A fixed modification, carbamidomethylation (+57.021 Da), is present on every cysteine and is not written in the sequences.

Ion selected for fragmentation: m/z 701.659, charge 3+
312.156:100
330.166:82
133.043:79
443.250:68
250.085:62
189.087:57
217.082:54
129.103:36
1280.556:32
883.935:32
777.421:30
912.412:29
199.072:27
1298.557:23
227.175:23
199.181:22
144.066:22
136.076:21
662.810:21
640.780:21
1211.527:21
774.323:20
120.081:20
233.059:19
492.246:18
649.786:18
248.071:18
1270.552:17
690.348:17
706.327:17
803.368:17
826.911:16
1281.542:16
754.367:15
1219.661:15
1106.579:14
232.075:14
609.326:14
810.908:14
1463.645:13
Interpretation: DTLILPCRHLCLCNSCA, very high, 99%
Modified residues: only the fixed ones
Matched intensity: 61%
Bond coverage: 10 of 16
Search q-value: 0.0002
Protein: RING-type E3 ubiquitin transferase (LOC113504533, A0A7E5WPM6)
Precursor neutral mass: 2101.955 Da
Peak identities: 312.156 is b3-18 | 330.166 is b3 | 133.043 is C(cam) immonium | 443.250 is b4 | 250.085 is y2 | 189.087 is a2 | 217.082 is b2 | 883.935 is b14^2+ | 199.072 is b2-18 | 227.175 is int(LI) | 199.181 is int(LI-28) | 774.323 is y12^2+ | 248.071 is int(SC) | 690.348 is b11^2+ | 826.911 is b13^2+ | 1219.661 is b10 | 1106.579 is b9 | 232.075 is y2-18

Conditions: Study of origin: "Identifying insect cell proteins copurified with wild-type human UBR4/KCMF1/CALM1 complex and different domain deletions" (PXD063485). Species: Trichoplusia ni. Sample conditions: strain: High Five cells; material: purified recombinant human UBR4/KCMF1/CALM1 complex with copurified insect proteins; extract: HisTrap affinity and size-exclusion purification. Proteolysis: Asp-N. Measured on Orbitrap Exploris 480 (HCD).